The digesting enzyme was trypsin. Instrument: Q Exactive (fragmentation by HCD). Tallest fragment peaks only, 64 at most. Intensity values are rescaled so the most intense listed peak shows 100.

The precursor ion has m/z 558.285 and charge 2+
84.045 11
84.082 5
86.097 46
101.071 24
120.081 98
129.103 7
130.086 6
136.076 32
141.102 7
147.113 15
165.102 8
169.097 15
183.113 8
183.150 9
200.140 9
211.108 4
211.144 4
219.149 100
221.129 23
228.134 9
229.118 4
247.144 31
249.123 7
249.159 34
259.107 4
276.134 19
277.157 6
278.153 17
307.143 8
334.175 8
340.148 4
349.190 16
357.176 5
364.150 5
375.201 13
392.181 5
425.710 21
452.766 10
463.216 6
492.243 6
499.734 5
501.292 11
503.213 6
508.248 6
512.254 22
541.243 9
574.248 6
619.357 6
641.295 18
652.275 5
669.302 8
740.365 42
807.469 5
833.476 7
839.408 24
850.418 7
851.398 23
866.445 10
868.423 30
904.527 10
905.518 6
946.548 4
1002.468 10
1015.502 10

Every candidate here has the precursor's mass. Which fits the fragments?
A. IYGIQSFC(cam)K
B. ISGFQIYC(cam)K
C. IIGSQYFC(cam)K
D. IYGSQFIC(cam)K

A fits best.

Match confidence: 0.90
Peak assignments: 84.045 is imm Q-NH3, 84.082 is imm K-NH3, 86.097 is imm L/I, 101.071 is imm Q, 120.081 is imm F, 129.103 is y1-H2O, 130.086 is y1-NH3, 136.076 is imm Y, 147.113 is y1, 249.159 is a2, 277.157 is b2, 307.143 is y2, 334.175 is b3, 541.243 is y4, 652.275 is y5-NH3, 669.302 is y5, 839.408 is y7, 1002.468 is y8
Likely also present: VFQVEYAMK (2+), giving 247.144 is b2, 278.153 is y2, 349.190 is y3, 375.201 is b3, 512.254 is y4, 641.295 is y5, 740.365 is y6, 868.423 is y7